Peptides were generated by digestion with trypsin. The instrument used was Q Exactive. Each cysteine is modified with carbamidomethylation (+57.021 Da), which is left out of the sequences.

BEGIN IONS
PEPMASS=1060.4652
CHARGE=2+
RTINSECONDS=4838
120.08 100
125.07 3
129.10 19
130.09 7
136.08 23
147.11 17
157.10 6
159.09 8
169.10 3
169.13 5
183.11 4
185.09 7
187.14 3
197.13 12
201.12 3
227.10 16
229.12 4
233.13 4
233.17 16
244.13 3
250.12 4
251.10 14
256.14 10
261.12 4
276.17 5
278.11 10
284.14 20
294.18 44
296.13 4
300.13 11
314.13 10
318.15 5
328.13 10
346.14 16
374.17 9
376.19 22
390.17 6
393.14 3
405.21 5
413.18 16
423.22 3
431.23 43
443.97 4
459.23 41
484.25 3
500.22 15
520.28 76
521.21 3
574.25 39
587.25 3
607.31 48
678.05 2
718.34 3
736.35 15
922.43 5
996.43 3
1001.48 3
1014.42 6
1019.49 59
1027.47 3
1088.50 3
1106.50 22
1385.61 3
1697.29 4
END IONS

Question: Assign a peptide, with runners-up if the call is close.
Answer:
1. [Gln->pyro-Glu]-QSFIDYNYSPWESPEFK - fairly high, 90%

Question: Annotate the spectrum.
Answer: 120.08 imm(F), 129.10 y1-H2O, 130.09 y1-NH3, 136.08 imm(Y), 147.11 y1, 157.10 int(SP-CO), 159.09 imm(W), 185.09 int(SP), 201.12 int(ID-CO), 227.10 int(PE), 229.12 int(ID), 250.12 int(YN-CO), 251.10 int(YS), 256.14 int(PW-CO), 276.17 y2-H2O, 278.11 int(YN), 284.14 int(PW), 294.18 y2, 296.13 int(ESP-H2O), 314.13 int(ESP), 318.15 a3, 328.13 b3-H2O, 346.14 b3, 374.17 int(PEF), 376.19 int(FID), 393.14 int(DYN), 405.21 y3-H2O, 413.18 int(PWE), 423.22 y3, 431.23 a4, 459.23 b4, 500.22 int(SPWE), 520.28 y4, 574.25 b5, 607.31 y5, 718.34 y6-H2O, 736.35 y6, 922.43 y7, 1001.48 y8-H2O, 1014.42 b8, 1019.49 y8, 1088.50 y9-H2O

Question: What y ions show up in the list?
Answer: y1, y2, y3, y4, y5, y6, y7 and y8.

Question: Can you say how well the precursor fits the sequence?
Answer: Compared with the calculated m/z (1060.4678), the error amounts to -2.5 ppm.

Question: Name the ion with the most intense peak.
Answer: That's imm(F) at m/z 120.08, in other words the immonium ion of phenylalanine.